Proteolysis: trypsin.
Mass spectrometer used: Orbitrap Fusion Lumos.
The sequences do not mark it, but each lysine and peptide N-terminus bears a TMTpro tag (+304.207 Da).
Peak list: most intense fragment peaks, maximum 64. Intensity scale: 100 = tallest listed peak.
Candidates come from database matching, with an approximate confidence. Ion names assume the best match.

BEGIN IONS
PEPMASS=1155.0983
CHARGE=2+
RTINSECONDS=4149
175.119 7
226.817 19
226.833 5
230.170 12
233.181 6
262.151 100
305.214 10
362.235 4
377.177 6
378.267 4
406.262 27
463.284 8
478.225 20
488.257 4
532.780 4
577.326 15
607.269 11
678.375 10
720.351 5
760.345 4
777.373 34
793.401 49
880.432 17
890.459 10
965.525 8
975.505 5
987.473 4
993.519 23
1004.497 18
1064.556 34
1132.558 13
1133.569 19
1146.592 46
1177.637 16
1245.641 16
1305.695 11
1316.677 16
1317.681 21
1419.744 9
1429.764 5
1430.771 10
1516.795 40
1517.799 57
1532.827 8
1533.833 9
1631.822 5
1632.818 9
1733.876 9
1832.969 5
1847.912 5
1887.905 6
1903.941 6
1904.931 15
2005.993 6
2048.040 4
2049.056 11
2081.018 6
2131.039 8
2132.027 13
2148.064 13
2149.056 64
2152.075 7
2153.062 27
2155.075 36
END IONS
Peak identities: y1 +R 175.119; y2 +S 262.151; y3 +D 377.177; y4 +T 478.225; y5 +E 607.269; y6 +L 720.351; y7 +G 777.373; y8 +I 890.459; y9 +N 1004.497; y10 +Q 1132.558; y11 +L 1245.641; y12 +A 1316.677; y13 +L 1429.764; y14 +S 1516.795; y15 +D 1631.822; y18 +GNT 1903.941; b1 +T 406.262; b2 +G 463.284; b3 +N 577.326; b4 +T 678.375; b5 +D 793.401; b6 +S 880.432; b7 +L 993.519; b8 +A 1064.556; b9 +L 1177.637; b10 +Q 1305.695; b11 +N 1419.744; b12 +I 1532.827; b17 2048.040; y7-NH3 760.345; y9-NH3 987.473; b7-H2O 975.505; a1 378.267; a7 965.525; parent-NH3²⁺ 1146.592; intact tag 305.214; y10 M+1 1133.569; y12 M+1 1317.681; y14 M+1 1517.799; b12 M+1 1533.833; y15 M+1 1632.818; y18 M+1 1904.931
Candidates:
#1 TGNTDSLALQNIGLETDSR | 0.99
Calculated monoisotopic mass: 2308.1831 Da; Error: -0.5 ppm; Precursor neutral mass: 2308.182 Da